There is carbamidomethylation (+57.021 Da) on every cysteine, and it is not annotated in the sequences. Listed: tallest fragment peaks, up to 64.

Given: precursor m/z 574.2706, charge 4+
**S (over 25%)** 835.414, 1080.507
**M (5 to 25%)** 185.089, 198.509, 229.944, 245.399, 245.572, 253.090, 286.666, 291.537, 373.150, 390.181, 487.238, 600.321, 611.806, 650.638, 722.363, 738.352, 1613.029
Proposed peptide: KM(+15.99)NPIDGENAQGSTPSSSSKDK
Match probability: 90%
Modifications: oxidation on M2; Backbone bonds with an ion: 6 of 21; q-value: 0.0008; Source protein: Ubiquitin carboxyl-terminal hydrolase (SMACR_06800, A0A8S8ZPZ3); Residues: 380-401; Organism: Sordaria macrospora; Measured neutral mass: 2293.053 Da; Residues the ladder does not order: K1-N3, D6-Q11, G12-T14, S16-K22
Identified fragments: 835.414 (y8+), 1080.507 (y11+), 390.181 (b3+), 487.238 (b4+), 738.352 (y7+), 600.321 (b5+), 373.150 (b3-NH3+)

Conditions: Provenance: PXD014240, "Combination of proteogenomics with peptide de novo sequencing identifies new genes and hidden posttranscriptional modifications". Organism of origin: Sordaria macrospora. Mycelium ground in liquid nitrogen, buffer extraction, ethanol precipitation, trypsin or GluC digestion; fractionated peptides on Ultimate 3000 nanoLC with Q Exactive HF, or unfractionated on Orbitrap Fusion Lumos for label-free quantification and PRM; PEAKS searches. The sample: strain: R19027 (wild type); genotype: wild type; genome: PRJNA391581; material: mycelium; time: 7 days; medium: BMM liquid medium; method: trypsin digestion, pH 8. Digestion of the proteins employed trypsin.